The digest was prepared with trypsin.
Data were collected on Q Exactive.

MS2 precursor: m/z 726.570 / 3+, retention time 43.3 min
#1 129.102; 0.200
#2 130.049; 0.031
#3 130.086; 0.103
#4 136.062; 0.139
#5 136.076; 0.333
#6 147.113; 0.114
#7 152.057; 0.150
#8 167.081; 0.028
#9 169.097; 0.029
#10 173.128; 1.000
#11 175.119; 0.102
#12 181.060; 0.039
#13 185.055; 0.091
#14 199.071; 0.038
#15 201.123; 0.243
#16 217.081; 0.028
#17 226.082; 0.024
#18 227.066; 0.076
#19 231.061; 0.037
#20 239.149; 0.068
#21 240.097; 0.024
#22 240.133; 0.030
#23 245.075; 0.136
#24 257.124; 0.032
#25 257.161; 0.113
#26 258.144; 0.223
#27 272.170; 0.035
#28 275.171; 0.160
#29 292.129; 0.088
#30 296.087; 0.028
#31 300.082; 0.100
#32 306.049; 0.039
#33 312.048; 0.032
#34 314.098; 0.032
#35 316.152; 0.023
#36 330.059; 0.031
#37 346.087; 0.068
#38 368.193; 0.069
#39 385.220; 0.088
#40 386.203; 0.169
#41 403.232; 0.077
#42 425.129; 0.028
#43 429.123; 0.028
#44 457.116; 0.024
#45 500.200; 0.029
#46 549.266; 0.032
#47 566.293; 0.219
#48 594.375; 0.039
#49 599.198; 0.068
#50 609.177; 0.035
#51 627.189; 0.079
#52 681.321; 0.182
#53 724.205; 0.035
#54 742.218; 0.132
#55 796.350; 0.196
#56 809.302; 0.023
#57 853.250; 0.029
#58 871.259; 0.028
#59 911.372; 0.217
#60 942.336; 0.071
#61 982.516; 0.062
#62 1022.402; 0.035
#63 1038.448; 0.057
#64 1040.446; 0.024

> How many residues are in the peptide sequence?
17 amino acid residues.

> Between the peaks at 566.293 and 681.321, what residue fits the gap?
Observed 115.028, residue mass 115.027, matched to aspartate (D).

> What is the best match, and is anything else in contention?
SLDS(+79.97)DES(+79.97)EDEDDDYQQK 99%

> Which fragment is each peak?
y(1)-H2O = 129.102, y(1)-NH3 = 130.086, immonium Y = 136.076, y(1) = 147.113, a(2) = 173.128, b(2) = 201.123, DE-CO internal = 217.081, DE-H2O internal = 227.066, DD internal = 231.061, DE internal = 245.075, QQ internal = 257.124, y(2)-H2O = 257.161, y(2)-NH3 = 258.144, y(2) = 275.171, YQ internal = 292.129, b(3) = 316.152, DDD internal = 346.087, y(3)-H2O = 385.220, y(3)-NH3 = 386.203, y(3) = 403.232, b(5)-H3PO4 = 500.200, y(4)-NH3 = 549.266, y(4) = 566.293, y(5) = 681.321, y(6) = 796.350, y(7) = 911.372, y(8)-H2O = 1022.402

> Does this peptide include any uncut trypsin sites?
It has none.

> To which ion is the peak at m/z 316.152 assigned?
m/z 316.152 = b(3); the first 3 residues (SLD), charge 1+.